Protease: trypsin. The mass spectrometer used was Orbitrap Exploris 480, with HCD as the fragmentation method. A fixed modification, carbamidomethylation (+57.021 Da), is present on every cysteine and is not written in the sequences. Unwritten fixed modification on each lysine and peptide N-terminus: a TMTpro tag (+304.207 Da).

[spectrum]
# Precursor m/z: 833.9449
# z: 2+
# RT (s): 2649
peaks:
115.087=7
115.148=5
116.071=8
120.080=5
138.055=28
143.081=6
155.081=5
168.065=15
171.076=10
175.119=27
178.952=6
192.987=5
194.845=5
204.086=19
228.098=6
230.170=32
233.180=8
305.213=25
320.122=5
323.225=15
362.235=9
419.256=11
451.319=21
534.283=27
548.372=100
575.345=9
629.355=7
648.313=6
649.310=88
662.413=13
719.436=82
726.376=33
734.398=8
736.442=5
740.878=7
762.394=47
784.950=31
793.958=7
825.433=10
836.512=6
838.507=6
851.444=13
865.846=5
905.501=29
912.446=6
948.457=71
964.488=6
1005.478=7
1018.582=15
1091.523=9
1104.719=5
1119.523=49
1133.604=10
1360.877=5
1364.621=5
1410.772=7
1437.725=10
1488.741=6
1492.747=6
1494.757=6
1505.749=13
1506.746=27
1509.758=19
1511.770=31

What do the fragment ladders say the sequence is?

The precursor's neutral mass is 1665.875 Da, given m/z 833.9449 and charge 2+.

y-ion series, C-terminus onward, starting at 19.018 (water plus a proton):
y1 451.319: +432.301 = K(+304.21)
y2 548.372: +97.053 = P
y3 662.413: +114.041 = N
y4 719.436: +57.023 = G
y? 905.501: +186.065 = a gap that may be W, or A + D, or E + G (this step gives no order)
y? 1018.582: +113.081 = L/I
y? 1133.604: +115.022 = D
Step from the final y ion to the whole peptide (MH+): 533.28 = a gap that may be D + N, after taking off the terminal +304.21 (this step gives no order)

b ladder, read from the N-terminal end, beginning with a proton (1.007):
b1 419.256: +418.249 = N with the terminal +304.21
b2 534.283: +115.027 = D
b3 649.310: +115.027 = D
b4 762.394: +113.084 = L/I
b? 948.457: +186.063 = a gap that may be W, or A + D, or E + G (this step gives no order)
b? 1005.478: +57.021 = G
b? 1119.523: +114.045 = N
Whole peptide (MH+, less water) minus the last b ion: 529.35 = a gap that may be K(+304.21) + P (this step gives no order)

Reading, N- to C-terminus: NDDL[186.063]GNPK (unresolved stretches are given as masses). I and L are not distinguished.

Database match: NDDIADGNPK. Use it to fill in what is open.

AD accounts for the 186.063 gap (calc. 186.064).
The peptide's calculated mass is 1665.882 Da.

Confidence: 99%
Peak labels: 305.213 is whole tag; 419.256 is b1; 451.319 is y1; 534.283 is b2; 548.372 is y2; 649.310 is b3; 662.413 is y3; 719.436 is y4; 734.398 is a4; 762.394 is b4; 825.433 is precursor-NH3++; 905.501 is y6; 948.457 is b6; 1005.478 is b7; 1018.582 is y7; 1091.523 is a8; 1119.523 is b8; 1133.604 is y8